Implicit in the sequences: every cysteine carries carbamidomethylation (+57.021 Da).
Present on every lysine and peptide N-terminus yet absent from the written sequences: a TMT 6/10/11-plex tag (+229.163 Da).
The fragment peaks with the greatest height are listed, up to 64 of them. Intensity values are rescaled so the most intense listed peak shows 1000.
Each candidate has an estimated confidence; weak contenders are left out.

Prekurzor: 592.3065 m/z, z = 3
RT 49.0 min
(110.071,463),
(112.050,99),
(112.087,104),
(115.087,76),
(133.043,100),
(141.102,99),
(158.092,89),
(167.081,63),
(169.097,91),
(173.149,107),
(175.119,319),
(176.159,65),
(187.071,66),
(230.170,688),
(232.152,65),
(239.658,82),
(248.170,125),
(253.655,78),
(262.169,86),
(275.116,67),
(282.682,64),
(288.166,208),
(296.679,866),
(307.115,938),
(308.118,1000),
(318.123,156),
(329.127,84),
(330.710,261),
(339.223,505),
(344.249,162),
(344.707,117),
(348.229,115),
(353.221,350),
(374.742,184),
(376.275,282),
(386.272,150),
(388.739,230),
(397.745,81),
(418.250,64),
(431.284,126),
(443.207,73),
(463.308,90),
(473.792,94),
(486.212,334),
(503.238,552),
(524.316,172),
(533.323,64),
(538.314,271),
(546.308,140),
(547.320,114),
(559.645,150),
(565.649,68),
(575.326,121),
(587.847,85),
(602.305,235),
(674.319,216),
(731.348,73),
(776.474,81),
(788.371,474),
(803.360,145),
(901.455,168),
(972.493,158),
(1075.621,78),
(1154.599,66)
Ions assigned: immonium H (110.071); immonium R-NH3 (112.087); immonium C(cam) (133.043); int. PA-CO (141.102); y1-NH3 (158.092); int. PA (169.097); y1 (175.119); int. GE (187.071); cleaved tag (230.170); b2-NH3++ (253.655); b2++ (262.169); b3-H3PO4++ (296.679); y2-NH3 (318.123); int. PAC (329.127); b4-H3PO4++ (353.221); b1 (386.272); b5-H3PO4++ (388.739); b7-H3PO4++ (473.792); y4-NH3 (486.212); y4 (503.238); b8-H3PO4++ (538.314); prec-H3PO4+++ (559.645); b9-H3PO4++ (587.847); y5 (602.305); y6 (731.348); b5-H3PO4 (776.474); y7 (788.371); y8 (901.455); y9 (972.493); b8-H3PO4 (1075.621); y11-H3PO4 (1154.599)
Best match: RHS[Phospho]IAIGEVPACR (confidence 99%)
Modifications: phosphorylation on S3; Chemical formula: C69[13C]4H125N23[15N]O23PS; Calculated mass: 1773.8912 Da; Error: +3.6 ppm; Matched intensity: 53%; Bonds covered: 9 of 12; From protein: DEP domain-containing protein 1B (DEPDC1B, Q8WUY9); Protein's organism: Homo sapiens; Residues whose order the peaks leave open: S3-I4, P10-C12

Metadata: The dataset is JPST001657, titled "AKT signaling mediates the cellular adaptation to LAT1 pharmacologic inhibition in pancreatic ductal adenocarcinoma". This one is from Homo sapiens. Protease used: trypsin. The mass spectrometer used for acquisition was Q Exactive.